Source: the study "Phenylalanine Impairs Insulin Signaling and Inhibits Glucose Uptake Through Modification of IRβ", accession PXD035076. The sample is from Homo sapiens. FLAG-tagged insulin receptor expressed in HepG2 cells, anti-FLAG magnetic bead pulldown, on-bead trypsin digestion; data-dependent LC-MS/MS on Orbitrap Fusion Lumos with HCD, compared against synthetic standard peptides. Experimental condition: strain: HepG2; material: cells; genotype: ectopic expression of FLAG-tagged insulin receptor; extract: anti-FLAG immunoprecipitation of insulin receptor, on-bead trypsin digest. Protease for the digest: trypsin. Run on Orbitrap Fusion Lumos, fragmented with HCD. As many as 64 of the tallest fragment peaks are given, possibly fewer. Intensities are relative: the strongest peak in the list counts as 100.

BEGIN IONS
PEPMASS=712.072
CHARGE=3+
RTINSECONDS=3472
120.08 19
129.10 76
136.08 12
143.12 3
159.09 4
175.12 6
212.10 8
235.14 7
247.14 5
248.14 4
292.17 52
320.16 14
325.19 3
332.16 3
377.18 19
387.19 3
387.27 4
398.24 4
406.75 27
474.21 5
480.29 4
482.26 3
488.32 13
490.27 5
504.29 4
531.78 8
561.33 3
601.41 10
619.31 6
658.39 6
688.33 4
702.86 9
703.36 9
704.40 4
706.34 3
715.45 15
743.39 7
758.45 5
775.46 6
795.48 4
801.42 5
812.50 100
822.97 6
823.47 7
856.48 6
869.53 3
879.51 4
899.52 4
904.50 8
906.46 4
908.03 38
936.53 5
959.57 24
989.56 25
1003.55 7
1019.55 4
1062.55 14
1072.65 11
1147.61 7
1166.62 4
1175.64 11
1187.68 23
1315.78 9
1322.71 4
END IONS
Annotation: 175.12 (y1), 387.27 (y3), 488.32 (y4), 601.41 (y5), 715.45 (y6), 812.50 (y7), 406.75 (y7++), 959.57 (y8), 480.29 (y8++), 1072.65 (y9), 1187.68 (y10), 1315.78 (y11), 658.39 (y11++), 758.45 (y13++), 822.97 (y14++), 879.51 (y15++), 908.03 (y16++), 989.56 (y17++), 320.16 (b2), 377.18 (b3), 490.27 (b4), 619.31 (b5), 706.34 (b6), 1062.55 (b9), 531.78 (b9++), 1175.64 (b10), 1322.71 (b11), 795.48 (y7-NH3), 398.24 (y7-NH3++), 688.33 (b6-H2O), 801.42 (b7-H2O), 129.10 (a1), 292.17 (a2), 212.10 (int(PN)), 325.19 (int(PNL)), 387.19 (int(GLES)), 504.29 (int(KDLF)), 120.08 (immonium F), 136.08 (immonium Y), 823.47 (y14++ M+1)
Proposed sequence: (cam)-VYGLESLKDLFPNLTVIR, probability 80%
Neutral mass: 2133.194 Da